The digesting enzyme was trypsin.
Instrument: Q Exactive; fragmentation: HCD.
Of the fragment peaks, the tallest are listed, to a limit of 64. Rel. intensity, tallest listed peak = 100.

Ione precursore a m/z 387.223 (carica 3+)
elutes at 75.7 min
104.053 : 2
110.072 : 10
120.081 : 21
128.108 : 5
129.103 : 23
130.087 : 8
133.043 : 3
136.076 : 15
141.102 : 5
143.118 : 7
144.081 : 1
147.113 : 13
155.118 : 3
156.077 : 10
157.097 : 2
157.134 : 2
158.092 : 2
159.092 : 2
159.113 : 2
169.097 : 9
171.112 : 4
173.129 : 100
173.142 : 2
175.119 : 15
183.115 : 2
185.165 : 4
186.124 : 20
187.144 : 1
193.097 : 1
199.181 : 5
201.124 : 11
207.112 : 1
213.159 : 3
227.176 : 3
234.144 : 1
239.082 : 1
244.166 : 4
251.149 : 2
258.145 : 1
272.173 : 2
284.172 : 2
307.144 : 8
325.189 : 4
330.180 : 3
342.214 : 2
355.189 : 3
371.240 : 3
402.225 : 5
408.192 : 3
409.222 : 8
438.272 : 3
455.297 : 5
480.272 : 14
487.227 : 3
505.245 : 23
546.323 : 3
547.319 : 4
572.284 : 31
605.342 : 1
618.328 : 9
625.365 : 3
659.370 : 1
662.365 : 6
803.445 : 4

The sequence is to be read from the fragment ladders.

Neutral mass 1158.647 Da (precursor m/z 387.223, 3+).

Reading from the C-terminal end, the y series starts at water plus a proton (19.018):
y1 147.113: +128.095 = K
y2 307.144: +160.031 = C(+57.02)
y3 408.192: +101.048 = T
y4 505.245: +97.053 = P
y5 618.328: +113.083 = L/I
y6 803.445: +185.117 = K(+57.02)
Beyond the last y ion, up to the whole peptide (MH+): 356.21 = an unresolved gap

Here is the b series, read from the N-terminus and starting from a proton (1.007):
b2 201.124: +200.117 = a gap that may be L/I + S, or T + V (this step gives no order)
b3 258.145: +57.021 = G

Between the cleavages of b 258.145 and y 803.445, by the precursor mass: 99.07 = V

So far the sequence reads <200.117>GVK[+57.0215]LPTC[+57.0215]K, with masses in place of the unread parts. Mass does not tell L from I, so L stands for either.

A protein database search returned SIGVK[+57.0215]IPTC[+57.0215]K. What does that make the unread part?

The gap of 200.117 is SI, calculated 200.116.
Whole peptide: calculated 1158.643 Da, measured 1158.647.

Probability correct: 90%
Assignments:
- 147.113: y1
- 307.144: y2
- 408.192: y3
- 505.245: y4
- 618.328: y5
- 803.445: y6
- 402.225: y6++
- 480.272: y8++
- 201.124: b2
- 258.145: b3
- 129.103: y1-H2O
- 130.087: y1-NH3
- 183.115: b2-H2O
- 173.129: a2
- 143.118: internal-IG-CO
- 157.097: internal-GV
- 171.112: internal-IG
- 342.214: internal-GVK[+57.0215]
- 455.297: internal-IGVK[+57.0215]
- 133.043: immonium C(cam)